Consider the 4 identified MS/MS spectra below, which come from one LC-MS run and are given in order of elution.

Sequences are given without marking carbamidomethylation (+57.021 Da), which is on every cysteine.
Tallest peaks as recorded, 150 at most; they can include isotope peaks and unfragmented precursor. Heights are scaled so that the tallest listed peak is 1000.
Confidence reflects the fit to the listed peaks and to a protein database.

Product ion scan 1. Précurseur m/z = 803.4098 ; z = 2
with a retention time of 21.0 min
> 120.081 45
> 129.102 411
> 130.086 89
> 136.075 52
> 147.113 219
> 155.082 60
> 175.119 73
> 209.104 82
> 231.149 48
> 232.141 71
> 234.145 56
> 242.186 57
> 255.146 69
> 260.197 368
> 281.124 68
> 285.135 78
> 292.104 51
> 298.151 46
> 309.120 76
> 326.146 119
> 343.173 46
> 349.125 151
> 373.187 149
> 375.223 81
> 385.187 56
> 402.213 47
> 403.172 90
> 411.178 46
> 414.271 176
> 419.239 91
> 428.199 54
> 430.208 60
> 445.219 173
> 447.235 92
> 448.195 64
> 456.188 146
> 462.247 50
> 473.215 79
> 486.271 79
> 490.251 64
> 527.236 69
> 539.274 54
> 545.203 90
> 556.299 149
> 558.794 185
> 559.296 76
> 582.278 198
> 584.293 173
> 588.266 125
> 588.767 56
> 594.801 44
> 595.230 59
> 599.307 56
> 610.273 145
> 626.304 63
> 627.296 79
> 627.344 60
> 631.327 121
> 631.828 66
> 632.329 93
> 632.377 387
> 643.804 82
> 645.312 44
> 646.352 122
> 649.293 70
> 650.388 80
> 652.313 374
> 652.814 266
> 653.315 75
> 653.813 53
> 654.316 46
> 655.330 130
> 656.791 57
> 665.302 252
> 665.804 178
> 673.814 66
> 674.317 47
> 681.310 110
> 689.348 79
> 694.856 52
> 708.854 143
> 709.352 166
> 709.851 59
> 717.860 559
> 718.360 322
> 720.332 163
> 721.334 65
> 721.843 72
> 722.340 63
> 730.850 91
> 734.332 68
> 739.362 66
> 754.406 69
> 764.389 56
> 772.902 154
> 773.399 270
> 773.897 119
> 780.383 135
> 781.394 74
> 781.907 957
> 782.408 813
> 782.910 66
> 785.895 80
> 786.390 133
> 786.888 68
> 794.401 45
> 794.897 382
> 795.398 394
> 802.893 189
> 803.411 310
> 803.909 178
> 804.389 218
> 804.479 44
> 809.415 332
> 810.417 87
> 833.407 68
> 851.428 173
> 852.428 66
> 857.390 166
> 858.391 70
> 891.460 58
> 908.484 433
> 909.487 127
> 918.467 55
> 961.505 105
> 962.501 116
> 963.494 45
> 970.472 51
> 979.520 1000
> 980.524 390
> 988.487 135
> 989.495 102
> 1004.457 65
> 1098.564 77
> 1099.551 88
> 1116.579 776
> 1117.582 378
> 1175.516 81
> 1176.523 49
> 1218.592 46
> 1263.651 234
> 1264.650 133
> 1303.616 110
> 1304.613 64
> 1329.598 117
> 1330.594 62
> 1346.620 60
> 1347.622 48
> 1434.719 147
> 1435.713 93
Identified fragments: 147.11 (y1+ +K) | 260.20 (y2+ +L) | 375.22 (y3+ +D) | 646.35 (y5+ +RD) | 809.42 (y6+ +Y) | 908.48 (y7+ +V) | 979.52 (y8+ +A) | 1263.65 (y10+ +FH) | 689.35 (y11++ +N) | 1434.72 (y12+ +G) | 717.86 (y12++) | 343.17 (b3+ +[Carbamyl]-KGN) | 627.30 (b5+ +FH) | 1116.58 (b9+) | 558.79 (b9++) | 1346.62 (b11+ +DD) | 673.81 (b11++) | 129.10 (y1-H2O+) | 130.09 (y1-NH3+) | 242.19 (y2-H2O+) | 891.46 (y7-NH3+) | 961.51 (y8-H2O+) | 962.50 (y8-NH3+) | 708.85 (y12-H2O++) | 709.35 (y12-NH3++) | 326.15 (b3-NH3+) | 473.22 (b4-NH3+) | 610.27 (b5-NH3+) | 681.31 (b6-NH3+) | 780.38 (b7-NH3+) | 1098.56 (b9-H2O+) | 1099.55 (b9-NH3+) | 1329.60 (b11-NH3+) | 665.30 (b11-NH3++) | 721.84 (b12-NH3++) | 599.31 (a5+) | 794.40 (prec-H2O++) | 794.90 (prec-NH3++) | 803.41 (prec++) | 209.10 (internal HA) | 285.14 (internal FH) | 419.24 (internal VYR) | 120.08 (imm. F) | 136.08 (imm. Y) | 559.30 (b9++ iso1) | 665.80 (b11-NH3++ iso1) | 674.32 (b11++ iso1) | 709.85 (y12-NH3++ iso1) | 718.36 (y12++ iso1) | 722.34 (b12-NH3++ iso1) | 795.40 (prec-NH3++ iso1) | 803.91 (prec++ iso1) | 810.42 (y6+ iso1) | 909.49 (y7+ iso1) | 980.52 (y8+ iso1) | 1117.58 (b9+ iso1) | 1264.65 (y10+ iso1) | 1330.59 (b11-NH3+ iso1) | 1347.62 (b11+ iso1) | 1435.71 (y12+ iso1)
Interpretation: [Carbamyl]-KGNFHAVYRDDLK
Posterior probability: 99%
Modified residues: carbamylation on the N-terminus
Calculated monoisotopic mass: 1604.8059 Da
Protein: Protein S100-A8 (S100A8, P05109)
Observed mass: 1604.805 Da

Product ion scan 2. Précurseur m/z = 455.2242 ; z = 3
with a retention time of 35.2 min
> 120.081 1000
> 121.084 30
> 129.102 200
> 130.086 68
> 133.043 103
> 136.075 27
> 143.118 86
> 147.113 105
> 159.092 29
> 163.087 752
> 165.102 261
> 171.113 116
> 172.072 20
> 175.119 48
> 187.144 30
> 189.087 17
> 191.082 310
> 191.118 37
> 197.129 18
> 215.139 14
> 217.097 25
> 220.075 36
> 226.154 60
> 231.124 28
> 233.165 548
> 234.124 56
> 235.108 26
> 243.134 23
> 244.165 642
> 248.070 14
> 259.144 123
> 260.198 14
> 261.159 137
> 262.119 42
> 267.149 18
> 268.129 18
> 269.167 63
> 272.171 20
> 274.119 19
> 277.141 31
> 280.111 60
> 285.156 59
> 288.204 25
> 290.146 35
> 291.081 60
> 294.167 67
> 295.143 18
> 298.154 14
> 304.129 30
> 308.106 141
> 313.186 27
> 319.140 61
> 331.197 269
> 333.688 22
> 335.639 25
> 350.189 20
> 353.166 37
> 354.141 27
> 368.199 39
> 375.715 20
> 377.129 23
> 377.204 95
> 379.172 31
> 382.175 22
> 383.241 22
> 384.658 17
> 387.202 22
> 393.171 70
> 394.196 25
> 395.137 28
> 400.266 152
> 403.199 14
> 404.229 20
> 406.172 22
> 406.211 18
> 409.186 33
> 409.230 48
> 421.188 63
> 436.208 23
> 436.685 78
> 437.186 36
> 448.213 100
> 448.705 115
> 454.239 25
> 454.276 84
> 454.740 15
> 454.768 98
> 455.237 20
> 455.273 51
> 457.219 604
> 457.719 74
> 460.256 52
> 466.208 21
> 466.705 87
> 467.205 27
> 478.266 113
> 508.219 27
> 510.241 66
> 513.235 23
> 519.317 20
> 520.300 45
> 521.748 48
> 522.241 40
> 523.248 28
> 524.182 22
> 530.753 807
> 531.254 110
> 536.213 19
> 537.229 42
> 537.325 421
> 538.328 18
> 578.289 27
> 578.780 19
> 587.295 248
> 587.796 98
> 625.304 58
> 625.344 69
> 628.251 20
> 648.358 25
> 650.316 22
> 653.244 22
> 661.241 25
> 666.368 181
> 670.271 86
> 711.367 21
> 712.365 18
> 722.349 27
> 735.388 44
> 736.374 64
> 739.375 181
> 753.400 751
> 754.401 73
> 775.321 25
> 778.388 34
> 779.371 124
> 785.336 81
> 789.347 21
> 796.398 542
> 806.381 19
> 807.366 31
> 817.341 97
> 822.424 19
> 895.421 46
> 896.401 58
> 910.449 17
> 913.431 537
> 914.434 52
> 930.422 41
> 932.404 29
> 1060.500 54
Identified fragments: 147.11 (y1+ +K) | 244.17 (y2+ +P) | 400.27 (y3+ +R) | 537.33 (y4+ +H) | 269.17 (y4++) | 666.37 (y5+ +E) | 333.69 (y5++) | 753.40 (y6+ +S) | 377.20 (y6++) | 913.43 (y7+ +C) | 457.22 (y7++) | 1060.50 (y8+ +F) | 530.75 (y8++) | 587.30 (y9++ +L) | 191.08 (b1+ +[Carbamyl]-F) | 129.10 (y1-H2O+) | 130.09 (y1-NH3+) | 226.15 (y2-H2O+) | 383.24 (y3-NH3+) | 519.32 (y4-H2O+) | 520.30 (y4-NH3+) | 648.36 (y5-H2O+) | 735.39 (y6-H2O+) | 736.37 (y6-NH3+) | 368.20 (y6-H2O++) | 895.42 (y7-H2O+) | 896.40 (y7-NH3+) | 448.21 (y7-H2O++) | 448.71 (y7-NH3++) | 521.75 (y8-H2O++) | 522.24 (y8-NH3++) | 578.29 (y9-H2O++) | 578.78 (y9-NH3++) | 163.09 (a1+) | 220.08 (internal CS-CO) | 233.17 (internal LF-CO) | 248.07 (internal CS) | 261.16 (internal LF) | 280.11 (internal FC-CO) | 294.17 (internal HR) | 308.11 (internal FC) | 354.14 (internal SEH) | 377.13 (internal FCS-H2O) | 395.14 (internal FCS) | 421.19 (internal LFC) | 508.22 (internal LFCS) | 510.24 (internal SEHR) | 524.18 (internal FCSE) | 120.08 (imm. F) | 133.04 (imm. C(cam)) | 121.08 (imm. F iso1) | 457.72 (y7++ iso1) | 531.25 (y8++ iso1) | 538.33 (y4+ iso1) | 587.80 (y9++ iso1) | 754.40 (y6+ iso1) | 914.43 (y7+ iso1)
Interpretation: [Carbamyl]-FLFCSEHRPK
Posterior probability: 99%
Modified residues: carbamylation on the N-terminus
Calculated monoisotopic mass: 1362.6503 Da
Protein: High mobility group protein B2 (HMGB2, P26583)
Observed mass: 1362.651 Da

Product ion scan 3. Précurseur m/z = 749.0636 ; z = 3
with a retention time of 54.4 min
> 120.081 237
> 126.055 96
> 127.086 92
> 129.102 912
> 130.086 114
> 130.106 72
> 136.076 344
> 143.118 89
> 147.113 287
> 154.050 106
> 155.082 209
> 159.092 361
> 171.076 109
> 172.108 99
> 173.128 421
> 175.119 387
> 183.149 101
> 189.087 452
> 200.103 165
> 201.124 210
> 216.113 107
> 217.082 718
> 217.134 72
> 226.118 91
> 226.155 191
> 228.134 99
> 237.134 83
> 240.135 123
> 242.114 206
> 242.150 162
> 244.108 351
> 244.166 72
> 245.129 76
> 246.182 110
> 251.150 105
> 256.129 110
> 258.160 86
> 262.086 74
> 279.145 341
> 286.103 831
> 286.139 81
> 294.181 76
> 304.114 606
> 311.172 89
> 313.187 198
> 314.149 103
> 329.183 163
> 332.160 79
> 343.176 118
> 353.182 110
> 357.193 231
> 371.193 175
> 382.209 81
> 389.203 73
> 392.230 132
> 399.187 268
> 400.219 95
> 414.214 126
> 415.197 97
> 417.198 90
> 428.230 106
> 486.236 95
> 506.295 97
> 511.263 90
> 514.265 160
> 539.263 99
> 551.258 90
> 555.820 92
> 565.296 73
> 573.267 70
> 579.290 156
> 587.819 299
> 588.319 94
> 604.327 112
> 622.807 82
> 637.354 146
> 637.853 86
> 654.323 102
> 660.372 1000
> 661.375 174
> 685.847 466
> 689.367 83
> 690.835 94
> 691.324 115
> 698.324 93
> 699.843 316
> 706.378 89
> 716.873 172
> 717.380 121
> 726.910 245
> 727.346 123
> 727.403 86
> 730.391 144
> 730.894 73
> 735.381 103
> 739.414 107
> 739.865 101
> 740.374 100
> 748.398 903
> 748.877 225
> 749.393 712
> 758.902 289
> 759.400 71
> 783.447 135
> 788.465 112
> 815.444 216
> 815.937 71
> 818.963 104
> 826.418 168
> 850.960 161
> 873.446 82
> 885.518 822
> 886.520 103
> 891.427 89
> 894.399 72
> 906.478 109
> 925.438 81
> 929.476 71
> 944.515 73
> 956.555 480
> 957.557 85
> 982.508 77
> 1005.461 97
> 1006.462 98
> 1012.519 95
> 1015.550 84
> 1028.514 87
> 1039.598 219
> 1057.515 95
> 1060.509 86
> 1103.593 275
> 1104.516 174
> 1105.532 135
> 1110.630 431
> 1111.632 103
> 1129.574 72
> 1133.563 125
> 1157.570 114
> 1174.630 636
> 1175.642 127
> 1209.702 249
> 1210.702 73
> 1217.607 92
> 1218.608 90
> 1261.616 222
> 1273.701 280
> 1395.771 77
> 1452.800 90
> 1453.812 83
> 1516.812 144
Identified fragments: 147.11 (y1+ +K) | 246.18 (y2+ +V) | 506.30 (y4+ +PY) | 660.37 (y6+ +PG) | 788.47 (y7+ +K) | 885.52 (y8+ +P) | 956.56 (y9+ +A) | 1103.59 (y10+ +M[Oxidation]) | 1174.63 (y11+ +A) | 587.82 (y11++) | 1273.70 (y12+ +V) | 637.35 (y12++) | 730.39 (y13++ +W) | 758.90 (y14++ +G) | 815.44 (y15++ +L) | 850.96 (y16++ +A) | 217.08 (b2+ +SE) | 304.11 (b3+ +S) | 417.20 (b4+ +I) | 129.10 (y1-H2O+) | 130.09 (y1-NH3+) | 1039.60 (y10-CH4SO+) | 1110.63 (y11-CH4SO+) | 555.82 (y11-CH4SO++) | 1209.70 (y12-CH4SO+) | 1395.77 (y13-CH4SO+) | 1452.80 (y14-CH4SO+) | 783.45 (y15-CH4SO++) | 818.96 (y16-CH4SO++) | 906.48 (y17-NH3++) | 286.10 (b3-H2O+) | 399.19 (b4-H2O+) | 189.09 (a2+) | 389.20 (a4+) | 127.09 (internal PG-CO) | 155.08 (internal PG) | 172.11 (internal QA-CO) | 173.13 (internal SI-CO) | 200.10 (internal QA) | 201.12 (internal SI) | 216.11 (internal GW-CO) | 226.16 (internal PK) | 242.15 (internal IQ) | 244.11 (internal GW) | 311.17 (internal SIQ-H2O) | 313.19 (internal IQA) | 329.18 (internal SIQ) | 343.18 (internal GWV) | 357.19 (internal LGW) | 400.22 (internal SIQA) | 414.21 (internal GWVA) | 415.20 (internal PGPY) | 428.23 (internal ALGW) | 514.27 (internal PGPYV) | 136.08 (imm. Y) | 159.09 (imm. W) | 130.11 (y1-H2O+ iso1) | 588.32 (y11++ iso1) | 637.85 (y12++ iso1) | 661.38 (y6+ iso1) | 730.89 (y13++ iso1) | 759.40 (y14++ iso1) | 886.52 (y8+ iso1) | 957.56 (y9+ iso1) | 1111.63 (y11-CH4SO+ iso1) | 1175.64 (y11+ iso1) | 1210.70 (y12-CH4SO+ iso1) | 1453.81 (y14-CH4SO+ iso1)
Interpretation: SESIQALGWVAM[Oxidation]APKPGPYVK
Posterior probability: 99%
Modified residues: oxidation on M12
Calculated monoisotopic mass: 2244.1613 Da
Protein: Adenylyl cyclase-associated protein 1 (CAP1, Q01518)
Observed mass: 2244.169 Da

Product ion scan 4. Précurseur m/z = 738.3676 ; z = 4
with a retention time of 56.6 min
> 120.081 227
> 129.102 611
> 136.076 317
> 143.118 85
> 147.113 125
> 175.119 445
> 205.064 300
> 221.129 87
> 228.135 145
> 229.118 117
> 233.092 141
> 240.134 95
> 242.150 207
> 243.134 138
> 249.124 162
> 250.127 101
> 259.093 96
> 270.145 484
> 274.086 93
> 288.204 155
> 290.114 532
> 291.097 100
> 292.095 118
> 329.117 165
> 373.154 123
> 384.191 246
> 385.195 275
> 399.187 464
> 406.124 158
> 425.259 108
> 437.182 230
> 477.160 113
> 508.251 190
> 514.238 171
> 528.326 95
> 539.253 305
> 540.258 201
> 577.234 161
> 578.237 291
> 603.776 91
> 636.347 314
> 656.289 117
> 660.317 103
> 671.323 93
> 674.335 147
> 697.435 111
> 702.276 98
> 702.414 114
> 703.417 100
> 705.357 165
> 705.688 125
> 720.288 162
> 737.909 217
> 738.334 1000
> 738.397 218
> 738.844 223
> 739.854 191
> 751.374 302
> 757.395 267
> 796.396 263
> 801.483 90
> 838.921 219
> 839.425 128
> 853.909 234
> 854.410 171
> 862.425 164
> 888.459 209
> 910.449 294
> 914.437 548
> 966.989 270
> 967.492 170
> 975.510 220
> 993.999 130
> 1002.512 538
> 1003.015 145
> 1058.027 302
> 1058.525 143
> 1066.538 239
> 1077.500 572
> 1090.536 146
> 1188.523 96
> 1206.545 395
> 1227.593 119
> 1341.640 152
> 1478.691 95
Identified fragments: 175.12 (y1+ +R) | 288.20 (y2+ +L) | 425.26 (y3+ +H) | 862.43 (y7+) | 975.51 (y8+ +L) | 1090.54 (y9+ +D) | 1227.59 (y10+ +H) | 1341.64 (y11+ +N) | 671.32 (y11++) | 1478.69 (y12+ +H) | 796.40 (y13++ +L) | 853.91 (y14++ +D) | 910.45 (y15++ +I) | 966.99 (y16++ +L) | 1002.51 (y17++ +A) | 1066.54 (y18++ +Q) | 205.06 (b2+ +M[Oxidation]G) | 292.10 (b3+ +S) | 720.29 (b7+) | 994.00 (y17-NH3++) | 1058.03 (y18-NH3++) | 274.09 (b3-H2O+) | 373.15 (b4-H2O+) | 656.29 (b7-CH4SO+) | 702.28 (b7-H2O+) | 854.41 (y14++ iso1) | 967.49 (y16++ iso1) | 1003.02 (y17++ iso1) | 1058.53 (y18-NH3++ iso1)
Interpretation: M[Oxidation]GSVEEAVQALIDLHNHDLGENHHLR
Posterior probability: 99%
Modified residues: oxidation on M1
Calculated monoisotopic mass: 2949.4152 Da
Protein: Polypyrimidine tract-binding protein 1 (PTBP1, P26599)
Observed mass: 2949.441 Da

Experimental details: Species: Homo sapiens. Conditions of this sample: clinical group: histologically normal; time: adult; material: natural killer cells; extract: basic reversed-phase peptide fractionation; method: basic reversed-phase fractionation, LTQ Orbitrap Elite; fraction: 26. The spectra were recorded with HCD fragmentation.